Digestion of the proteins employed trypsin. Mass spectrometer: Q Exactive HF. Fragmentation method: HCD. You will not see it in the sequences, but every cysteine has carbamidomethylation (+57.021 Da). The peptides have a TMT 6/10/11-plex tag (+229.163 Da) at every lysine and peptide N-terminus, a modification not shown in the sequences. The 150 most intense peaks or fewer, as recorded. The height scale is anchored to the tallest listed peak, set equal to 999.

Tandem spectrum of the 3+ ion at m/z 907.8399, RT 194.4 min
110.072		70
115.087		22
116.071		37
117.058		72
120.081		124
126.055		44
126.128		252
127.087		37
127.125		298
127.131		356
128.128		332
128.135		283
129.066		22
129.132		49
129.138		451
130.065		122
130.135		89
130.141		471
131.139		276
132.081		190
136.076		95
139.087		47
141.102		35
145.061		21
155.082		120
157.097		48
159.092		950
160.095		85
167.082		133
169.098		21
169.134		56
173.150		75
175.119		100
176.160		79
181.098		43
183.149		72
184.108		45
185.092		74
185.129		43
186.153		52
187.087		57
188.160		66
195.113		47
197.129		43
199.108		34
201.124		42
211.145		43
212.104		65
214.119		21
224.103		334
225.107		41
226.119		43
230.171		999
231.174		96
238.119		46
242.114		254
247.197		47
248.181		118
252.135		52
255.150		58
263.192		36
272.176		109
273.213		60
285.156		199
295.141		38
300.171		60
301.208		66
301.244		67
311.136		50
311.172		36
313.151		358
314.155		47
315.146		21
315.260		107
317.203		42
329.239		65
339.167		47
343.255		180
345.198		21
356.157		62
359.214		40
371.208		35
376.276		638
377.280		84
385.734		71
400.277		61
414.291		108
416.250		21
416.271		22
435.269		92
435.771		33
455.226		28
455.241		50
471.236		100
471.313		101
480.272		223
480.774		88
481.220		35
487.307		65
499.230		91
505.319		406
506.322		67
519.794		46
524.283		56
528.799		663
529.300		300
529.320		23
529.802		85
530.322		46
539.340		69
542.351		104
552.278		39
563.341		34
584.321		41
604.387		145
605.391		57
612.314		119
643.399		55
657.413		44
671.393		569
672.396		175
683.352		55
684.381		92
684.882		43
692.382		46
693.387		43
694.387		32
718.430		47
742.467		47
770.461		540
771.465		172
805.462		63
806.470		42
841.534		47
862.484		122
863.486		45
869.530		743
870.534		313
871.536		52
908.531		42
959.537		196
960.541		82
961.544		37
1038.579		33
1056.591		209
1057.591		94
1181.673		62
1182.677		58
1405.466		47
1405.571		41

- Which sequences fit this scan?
  IAGAEVVPSGAWLANPPGSNVEK, high, 99%

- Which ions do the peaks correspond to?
  cleaved tag (230.17), imm(W) (159.09), b7+ (869.53), y8++ (528.80), y1+ (376.28), b5+ (671.39), b6+ (770.46), reporter (130.14), reporter (129.14), y2+ (505.32), PSGA internal (313.15), reporter (127.13), PSG-H2O internal (224.10), reporter (128.13), b7+ M+1 (870.53), y8++ M+1 (529.30), reporter (127.13), reporter (128.14), reporter (131.14), PSG internal (242.11), reporter (126.13), y7++ (480.27), y8+ (1056.59), y7+ (959.54), b1+ (343.26), b5+ M+1 (672.40), b6+ M+1 (771.47), y3+ (604.39), PS-H2O internal (167.08), y6+ (862.48), PG internal (155.08), PSGAWL internal (612.31), WL-CO internal (272.18), b2+ (414.29), a1+ (315.26), b4+ (542.35), b3+ (471.31), cleaved tag M+1 (231.17), y8+ M+1 (1057.59), PSGAW internal (499.23), reporter (130.14), y7++ M+1 (480.77), y8++ M+2 (529.80), imm(W) M+1 (160.10), y1+ M+1 (377.28), y7+ M+1 (960.54), PS internal (185.09), y2+ M+1 (506.32), y2-H2O+ (487.31), NP internal (212.10), y5+ (805.46), PGSN internal (356.16), b11+ (1181.67), WL internal (300.17), b11+ M+1 (1182.68), y3+ M+1 (605.39), VP-CO internal (169.13), a5+ (643.40), b7+ M+2 (871.54), PPG internal (252.14), reporter (129.13), PS-CO internal (157.10), y4+ (718.43), PPGS internal (339.17), a7+ (841.53), a6+ (742.47), PSGA internal M+1 (314.16), PP internal (195.11), y8-H2O++ (519.79), NP-CO internal (184.11), y6+ M+1 (863.49), VP internal (197.13), LA internal (185.13), y5+ M+1 (806.47), PSG-H2O internal M+1 (225.11), PPGSNV internal (552.28), PG-CO internal (127.09), y7+ M+2 (961.54), AWL internal (371.21), y8-H2O+ (1038.58), PGSNV internal (455.23), AG internal (129.07), SG internal (145.06), NV internal (214.12), GAW internal (315.15)